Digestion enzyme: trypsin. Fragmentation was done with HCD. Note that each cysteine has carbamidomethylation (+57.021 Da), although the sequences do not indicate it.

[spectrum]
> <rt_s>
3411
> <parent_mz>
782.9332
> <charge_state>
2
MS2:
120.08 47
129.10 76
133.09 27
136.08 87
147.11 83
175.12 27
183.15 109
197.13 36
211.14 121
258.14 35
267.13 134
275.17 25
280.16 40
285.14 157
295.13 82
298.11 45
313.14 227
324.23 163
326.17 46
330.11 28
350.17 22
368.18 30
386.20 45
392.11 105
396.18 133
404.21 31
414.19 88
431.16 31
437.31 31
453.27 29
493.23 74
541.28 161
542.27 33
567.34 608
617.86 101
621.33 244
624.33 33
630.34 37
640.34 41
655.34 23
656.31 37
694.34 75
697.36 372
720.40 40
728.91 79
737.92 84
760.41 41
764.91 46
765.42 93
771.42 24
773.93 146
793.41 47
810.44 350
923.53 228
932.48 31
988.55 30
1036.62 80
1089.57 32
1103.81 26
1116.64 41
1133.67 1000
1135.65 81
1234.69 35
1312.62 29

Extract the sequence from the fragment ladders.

Neutral precursor mass: 1563.852 Da, from m/z 782.9332 at charge 2+.

y series read C-terminus first; origin at water plus a proton (19.018):
y1 147.11: +128.09 = K
y2 275.17: +128.06 = Q
y3 404.21: +129.04 = E
y4 541.28: +137.07 = H
y5 640.34: +99.06 = V
y6 697.36: +57.02 = G
y7 810.44: +113.08 = L/I
y8 923.53: +113.09 = L/I
y9 1036.62: +113.09 = L/I
y10 1133.67: +97.05 = P
Spacing between the final y ion and MH+: 431.19 = residues left unassigned

Combined: [431.19 Da]PLLLGVHEQK. These steps give only the mass of each gap. L = Leu or Ile.

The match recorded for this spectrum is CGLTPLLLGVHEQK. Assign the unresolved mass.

431.19 = C[+57.0215]GLT (calculated 431.184)
Total: 1563.844 Da calculated, 1563.852 Da from the precursor.

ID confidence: fairly high
Ions assigned:
  129.10 y(1)-H2O
  147.11 y(1)
  183.15 int PL-CO
  211.14 int PL
  258.14 y(2)-NH3
  275.17 y(2)
  324.23 int PLL
  386.20 y(3)-H2O
  404.21 y(3)
  414.19 b(4)-H2O
  437.31 int PLLL
  453.27 y(8)-H2O^2+
  541.28 y(4)
  567.34 y(10)^2+
  617.86 y(11)^2+
  640.34 y(5)
  697.36 y(6)
  773.93 p-H2O^2+
  793.41 y(7)-NH3
  810.44 y(7)
  923.53 y(8)
  1036.62 y(9)
  1116.64 y(10)-NH3
  1133.67 y(10)